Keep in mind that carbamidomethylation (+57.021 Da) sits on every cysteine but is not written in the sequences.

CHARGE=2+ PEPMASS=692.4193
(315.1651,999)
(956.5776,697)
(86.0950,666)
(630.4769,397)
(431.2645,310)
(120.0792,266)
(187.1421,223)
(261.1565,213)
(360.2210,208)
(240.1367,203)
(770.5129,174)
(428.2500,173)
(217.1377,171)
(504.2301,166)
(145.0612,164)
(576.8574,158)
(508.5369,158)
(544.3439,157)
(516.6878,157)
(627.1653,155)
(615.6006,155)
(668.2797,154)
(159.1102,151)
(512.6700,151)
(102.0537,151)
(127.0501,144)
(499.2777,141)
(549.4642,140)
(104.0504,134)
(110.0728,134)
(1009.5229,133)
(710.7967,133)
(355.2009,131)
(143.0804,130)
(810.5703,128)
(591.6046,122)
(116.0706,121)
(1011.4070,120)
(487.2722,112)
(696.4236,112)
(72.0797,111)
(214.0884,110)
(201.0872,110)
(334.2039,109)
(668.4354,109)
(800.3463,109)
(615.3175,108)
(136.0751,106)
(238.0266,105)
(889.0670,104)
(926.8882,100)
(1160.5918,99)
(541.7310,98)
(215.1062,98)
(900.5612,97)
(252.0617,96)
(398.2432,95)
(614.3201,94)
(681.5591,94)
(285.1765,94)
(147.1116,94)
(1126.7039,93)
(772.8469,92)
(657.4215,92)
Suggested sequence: [Carbamyl]-TLGIGELIIAVNK (highly likely, 90%)
Monoisotopic mass: 1382.8133 Da
Intensity explained: 42%
Bonds covered: 11 of 12
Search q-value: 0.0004
Taxon: Haloferax mediterranei
Observed mass: 1382.824 Da
Peak labels: {"72.0797": "immonium V", "86.0950": "immonium L/I", "102.0537": "immonium E", "145.0612": "b1", "147.1116": "y1", "240.1367": "b2-H2O", "261.1565": "y2", "315.1651": "b3", "360.2210": "y3", "428.2500": "b4", "431.2645": "y4", "544.3439": "y5", "614.3201": "b6", "657.4215": "y6", "770.5129": "y7", "956.5776": "y9", "1126.7039": "y11"}

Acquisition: Taxon: Haloferax mediterranei ATCC 33500. The sample: strain: R-4 (ATCC 33500); material: membrane fraction (detergent micelles); genotype: wild type; treatment: anaerobic with 50 mM nitrate (denitrifying); time: 6 days anaerobic incubation; medium: 20% salt water with 0.5% yeast extract; extract: Triton X-100 solubilised membrane proteins; method: reversed-phase peptide LC, positive ESI QTOF, Auto MS/MS. Proteins were digested with trypsin. The fragments were produced by CID.